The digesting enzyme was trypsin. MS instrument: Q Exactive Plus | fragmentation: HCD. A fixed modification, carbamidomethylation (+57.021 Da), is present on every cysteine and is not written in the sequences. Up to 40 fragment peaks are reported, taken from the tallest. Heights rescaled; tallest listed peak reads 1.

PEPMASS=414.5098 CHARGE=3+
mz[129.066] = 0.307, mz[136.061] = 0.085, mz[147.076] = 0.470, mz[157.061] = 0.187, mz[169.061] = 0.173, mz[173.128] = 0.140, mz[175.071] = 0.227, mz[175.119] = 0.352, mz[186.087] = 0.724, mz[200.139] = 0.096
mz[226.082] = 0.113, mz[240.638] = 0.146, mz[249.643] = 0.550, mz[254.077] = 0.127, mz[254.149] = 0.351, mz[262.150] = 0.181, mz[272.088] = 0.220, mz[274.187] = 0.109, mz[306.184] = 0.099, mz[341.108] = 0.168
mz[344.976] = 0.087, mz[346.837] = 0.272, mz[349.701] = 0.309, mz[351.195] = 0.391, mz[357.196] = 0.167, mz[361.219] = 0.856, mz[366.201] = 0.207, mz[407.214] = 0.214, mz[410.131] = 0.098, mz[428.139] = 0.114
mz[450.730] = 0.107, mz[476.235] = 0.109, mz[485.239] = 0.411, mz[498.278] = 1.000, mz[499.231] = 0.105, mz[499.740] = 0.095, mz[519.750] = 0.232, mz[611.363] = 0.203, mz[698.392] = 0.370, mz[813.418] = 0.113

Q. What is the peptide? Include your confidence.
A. SSS(+79.97)SDSIHSVR (85%); alternatively SSSS(+79.97)DSIHSVR (5%)
Localization is not certain.

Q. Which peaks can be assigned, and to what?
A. y1 +R at 175.119 | y2 +V at 274.187 | y3 +S at 361.219 | y4 +H at 498.278 | y4^2 at 249.643 | y5 +I at 611.363 | y5^2 at 306.184 | y6 +S at 698.392 | y6^2 at 349.701 | y7 +D at 813.418 | y7^2 at 407.214 | y8^2 +S at 450.730 | b2 +SS at 175.071 | y4-H2O^2 at 240.638 | y9-H3PO4^2 at 485.239 | b2-H2O at 157.061 | a2 at 147.076

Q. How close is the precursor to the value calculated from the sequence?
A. From the calculated m/z, 414.5101, an error of -0.8 ppm follows.

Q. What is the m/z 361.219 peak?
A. The ion y3 gives the peak at m/z 361.219; it corresponds to the last 3 residues (SVR), charge 1+.

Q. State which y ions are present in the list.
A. y1, y2, y3, y4, y5, y6, y7 and y8.